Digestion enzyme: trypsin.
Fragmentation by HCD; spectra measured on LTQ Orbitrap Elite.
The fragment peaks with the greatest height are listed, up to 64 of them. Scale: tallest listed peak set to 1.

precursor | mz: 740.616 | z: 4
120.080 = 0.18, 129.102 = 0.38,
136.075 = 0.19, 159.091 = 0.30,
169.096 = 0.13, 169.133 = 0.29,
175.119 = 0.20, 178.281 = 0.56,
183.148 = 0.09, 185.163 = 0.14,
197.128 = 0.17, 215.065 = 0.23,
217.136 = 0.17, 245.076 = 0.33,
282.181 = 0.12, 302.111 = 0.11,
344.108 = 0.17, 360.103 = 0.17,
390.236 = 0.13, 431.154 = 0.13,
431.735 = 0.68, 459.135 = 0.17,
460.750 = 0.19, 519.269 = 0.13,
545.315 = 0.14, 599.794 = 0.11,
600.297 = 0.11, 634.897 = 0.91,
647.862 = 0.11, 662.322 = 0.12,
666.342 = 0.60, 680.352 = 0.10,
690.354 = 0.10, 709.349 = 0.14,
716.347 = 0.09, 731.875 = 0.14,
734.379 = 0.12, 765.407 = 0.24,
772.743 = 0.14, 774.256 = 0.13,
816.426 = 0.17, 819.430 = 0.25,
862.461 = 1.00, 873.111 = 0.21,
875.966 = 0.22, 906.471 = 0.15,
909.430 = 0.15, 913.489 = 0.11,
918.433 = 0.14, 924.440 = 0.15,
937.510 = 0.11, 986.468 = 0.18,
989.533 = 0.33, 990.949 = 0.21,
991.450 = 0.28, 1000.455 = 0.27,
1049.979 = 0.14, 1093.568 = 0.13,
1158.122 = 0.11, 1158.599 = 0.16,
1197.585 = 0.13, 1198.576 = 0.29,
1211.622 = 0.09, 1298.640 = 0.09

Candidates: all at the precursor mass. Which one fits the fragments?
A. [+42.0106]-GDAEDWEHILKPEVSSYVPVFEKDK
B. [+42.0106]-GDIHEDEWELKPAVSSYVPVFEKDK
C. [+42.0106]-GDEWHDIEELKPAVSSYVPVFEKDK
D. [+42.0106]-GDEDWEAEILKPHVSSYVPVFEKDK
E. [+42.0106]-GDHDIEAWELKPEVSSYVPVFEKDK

Candidate D.

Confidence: very high
Matched peaks:
y7: 862.461
y7(2+): 431.735
y5: 666.342
y1-18: 129.102
imm W: 159.091
b17-17(2+): 991.450
y6: 765.407
b2: 215.065
b17-18(2+): 990.949
imm Y: 136.075
imm F: 120.080
b4: 459.135
y14(2+): 816.426
b3: 344.108
DED internal: 360.103
b16-18(2+): 909.430
b16(2+): 918.433
y4: 519.269
y3: 390.236
b6: 774.256
EDW internal: 431.154
y20(2+): 1158.122
y12-18(2+): 690.354
y11: 1298.640
y10: 1211.622